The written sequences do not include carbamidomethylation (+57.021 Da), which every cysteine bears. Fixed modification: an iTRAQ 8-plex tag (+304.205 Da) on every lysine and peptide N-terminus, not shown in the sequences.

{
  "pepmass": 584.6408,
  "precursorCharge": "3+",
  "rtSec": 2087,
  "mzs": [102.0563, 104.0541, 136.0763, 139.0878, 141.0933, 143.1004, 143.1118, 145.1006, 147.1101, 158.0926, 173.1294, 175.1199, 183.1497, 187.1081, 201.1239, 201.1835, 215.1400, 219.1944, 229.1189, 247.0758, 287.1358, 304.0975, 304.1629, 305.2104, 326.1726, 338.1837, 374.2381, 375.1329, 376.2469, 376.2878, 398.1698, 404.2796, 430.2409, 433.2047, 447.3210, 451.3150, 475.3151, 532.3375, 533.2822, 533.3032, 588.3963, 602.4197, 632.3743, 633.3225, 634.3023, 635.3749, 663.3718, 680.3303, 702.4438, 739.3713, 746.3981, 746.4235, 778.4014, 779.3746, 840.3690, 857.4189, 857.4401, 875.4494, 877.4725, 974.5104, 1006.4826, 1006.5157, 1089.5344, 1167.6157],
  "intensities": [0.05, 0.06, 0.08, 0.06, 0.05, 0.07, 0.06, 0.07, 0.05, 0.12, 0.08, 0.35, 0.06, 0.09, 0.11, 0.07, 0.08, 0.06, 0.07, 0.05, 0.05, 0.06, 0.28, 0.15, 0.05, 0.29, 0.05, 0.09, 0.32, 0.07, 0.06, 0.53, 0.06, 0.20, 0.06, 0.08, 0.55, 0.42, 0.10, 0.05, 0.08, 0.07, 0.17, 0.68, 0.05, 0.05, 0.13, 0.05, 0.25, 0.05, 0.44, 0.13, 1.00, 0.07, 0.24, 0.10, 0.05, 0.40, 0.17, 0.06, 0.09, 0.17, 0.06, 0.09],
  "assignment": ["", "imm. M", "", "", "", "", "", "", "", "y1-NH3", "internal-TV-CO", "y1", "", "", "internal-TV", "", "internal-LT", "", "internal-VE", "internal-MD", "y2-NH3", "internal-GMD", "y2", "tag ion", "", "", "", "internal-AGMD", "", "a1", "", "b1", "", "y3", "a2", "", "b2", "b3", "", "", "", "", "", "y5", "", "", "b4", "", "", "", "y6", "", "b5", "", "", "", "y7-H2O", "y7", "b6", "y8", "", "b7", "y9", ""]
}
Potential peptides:
#1 VAGMDVELTVEER [very high, 99%]
Mods: only the fixed ones
Matched intensity: 66%
Protein: 14-3-3 domain-containing protein (YWHAE, A0ABI8AMS9)
Location: 30-42
Taxon: Felis catus
Measured neutral mass: 1750.901 Da

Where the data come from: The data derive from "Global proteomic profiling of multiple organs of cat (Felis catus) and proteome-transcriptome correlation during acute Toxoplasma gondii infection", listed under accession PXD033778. Taxon: Felis catus. Sample conditions: time: 7 days post-infection. Digestion: trypsin. For these measurements the instrument was TripleTOF 5600.